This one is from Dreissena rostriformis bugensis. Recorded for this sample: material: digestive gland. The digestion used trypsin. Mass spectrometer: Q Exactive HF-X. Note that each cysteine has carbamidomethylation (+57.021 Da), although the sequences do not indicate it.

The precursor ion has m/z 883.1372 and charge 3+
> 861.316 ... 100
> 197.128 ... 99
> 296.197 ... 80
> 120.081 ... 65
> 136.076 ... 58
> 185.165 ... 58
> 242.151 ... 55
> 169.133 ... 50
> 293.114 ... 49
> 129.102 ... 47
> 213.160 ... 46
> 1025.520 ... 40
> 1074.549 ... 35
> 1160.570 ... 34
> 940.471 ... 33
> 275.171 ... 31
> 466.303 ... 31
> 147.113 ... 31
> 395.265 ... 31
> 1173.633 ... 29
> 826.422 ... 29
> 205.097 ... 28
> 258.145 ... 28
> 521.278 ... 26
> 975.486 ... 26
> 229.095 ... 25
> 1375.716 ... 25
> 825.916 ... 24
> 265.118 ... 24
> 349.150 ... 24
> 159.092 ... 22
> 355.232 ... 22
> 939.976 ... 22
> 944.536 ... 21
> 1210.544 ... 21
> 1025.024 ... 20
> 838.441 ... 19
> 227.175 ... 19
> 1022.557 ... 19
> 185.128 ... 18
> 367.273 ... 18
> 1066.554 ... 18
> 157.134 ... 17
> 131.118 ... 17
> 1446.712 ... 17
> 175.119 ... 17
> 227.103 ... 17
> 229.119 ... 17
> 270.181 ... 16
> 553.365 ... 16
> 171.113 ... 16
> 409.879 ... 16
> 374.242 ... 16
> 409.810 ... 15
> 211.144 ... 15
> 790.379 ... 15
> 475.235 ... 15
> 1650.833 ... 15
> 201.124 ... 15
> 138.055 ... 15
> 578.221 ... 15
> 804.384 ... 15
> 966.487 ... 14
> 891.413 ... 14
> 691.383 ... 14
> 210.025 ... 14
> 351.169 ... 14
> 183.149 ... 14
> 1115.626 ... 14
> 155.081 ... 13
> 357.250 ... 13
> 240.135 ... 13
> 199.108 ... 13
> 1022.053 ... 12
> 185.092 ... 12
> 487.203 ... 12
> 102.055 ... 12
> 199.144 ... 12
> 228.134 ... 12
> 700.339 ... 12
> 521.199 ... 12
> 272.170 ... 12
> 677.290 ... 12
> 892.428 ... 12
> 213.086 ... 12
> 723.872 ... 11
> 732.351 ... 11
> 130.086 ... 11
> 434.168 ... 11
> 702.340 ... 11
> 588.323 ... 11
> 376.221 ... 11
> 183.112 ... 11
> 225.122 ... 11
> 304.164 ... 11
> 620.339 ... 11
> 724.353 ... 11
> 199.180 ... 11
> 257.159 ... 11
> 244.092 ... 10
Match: FGVPVVVAIN[+0.9840]GFASDTQAEKELVQK
Confidence: 95%
Runners-up: -
Modified residues: deamidation on N10
Monoisotopic mass: 2646.3905 Da
Mass error: -0.3 ppm
Explained intensity: 35%
Backbone bonds with an ion: 14 of 24
Protein match: C-1-tetrahydrofolate synthase, cytoplasmic (DPMN_089028, A0A9D4KVM2)
Residues: 669-693
Observed mass: 2646.390 Da
Order not shown by the fragments: F1-G2, P4-V5, I9-N10, G11-F12, S14-D15, T16-Q17, A18-L22
Ions assigned:
ion	m/z
E immonium	102.055
F immonium	120.081
y1-H2O	129.102
y1-NH3	130.086
y1	147.113
b2	205.097
y2-H2O	257.159
y2-NH3	258.145
internal VVA	270.181
y2	275.171
internal VPV	296.197
b3	304.164
y3	374.242
internal VPVV	395.265
internal PVVVA	466.303
y13²⁺	723.872
y15²⁺	825.916
y15²⁺+i	826.422
y17²⁺	939.976
y17²⁺+i	940.471
y8	944.536
y18-H2O²⁺	966.487
y18²⁺	975.486
y19²⁺	1025.024
y19²⁺+i	1025.520
y20²⁺	1074.549
y10	1173.633
y12	1375.716
y15	1650.833